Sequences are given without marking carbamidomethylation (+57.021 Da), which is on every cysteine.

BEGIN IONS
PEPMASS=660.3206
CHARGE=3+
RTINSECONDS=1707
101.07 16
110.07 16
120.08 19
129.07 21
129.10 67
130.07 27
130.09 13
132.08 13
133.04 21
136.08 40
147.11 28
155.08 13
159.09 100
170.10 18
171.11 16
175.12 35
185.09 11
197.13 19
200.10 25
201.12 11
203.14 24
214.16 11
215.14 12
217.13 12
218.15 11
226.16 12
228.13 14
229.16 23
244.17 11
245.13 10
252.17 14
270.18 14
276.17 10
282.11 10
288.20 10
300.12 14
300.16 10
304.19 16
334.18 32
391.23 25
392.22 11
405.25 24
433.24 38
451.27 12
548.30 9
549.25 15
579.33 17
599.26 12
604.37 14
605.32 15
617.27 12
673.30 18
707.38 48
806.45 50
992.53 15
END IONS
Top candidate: QICTNPSDAWVQQYIR (0.99)
Modified residues: only the fixed ones
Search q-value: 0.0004
Fragment annotation:
* 101.07 = a1
* 133.04 = immonium C(cam)
* 136.08 = immonium Y
* 159.09 = immonium W
* 175.12 = y1
* 214.16 = a2
* 282.11 = internal-PSD-H2O
* 288.20 = y2
* 300.12 = internal-PSD
* 451.27 = y3
* 579.33 = y4
* 599.26 = b5-H2O
* 617.27 = b5
* 707.38 = y5
* 806.45 = y6
* 992.53 = y7

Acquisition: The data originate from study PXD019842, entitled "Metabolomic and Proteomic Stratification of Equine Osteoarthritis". In terms of species, the sample is from Equus caballus. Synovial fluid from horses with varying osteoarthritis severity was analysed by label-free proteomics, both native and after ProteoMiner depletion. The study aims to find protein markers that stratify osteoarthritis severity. Sample details: material: synovial fluid; extract: ProteoMiner depleted. The proteins had been digested by trypsin. The data come from Q Exactive.